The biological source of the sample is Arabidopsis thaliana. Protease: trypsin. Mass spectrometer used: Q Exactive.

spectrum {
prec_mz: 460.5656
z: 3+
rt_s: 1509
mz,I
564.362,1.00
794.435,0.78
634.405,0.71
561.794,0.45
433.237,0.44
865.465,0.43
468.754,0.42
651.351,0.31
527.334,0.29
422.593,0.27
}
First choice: AGEADAAC[+57.0215]ALFKR 90%
Elemental formula: C58H94N18O19S
Monoisotopic mass: 1378.6663 Da
Precursor error: +6.3 ppm
Share of listed intensity explained: 63%
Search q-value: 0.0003
Neutral mass: 1378.675 Da
Peak annotations:
  433.237 y7 2+
  468.754 y8 2+
  561.794 y10 2+
  634.405 y5
  794.435 y6
  865.465 y7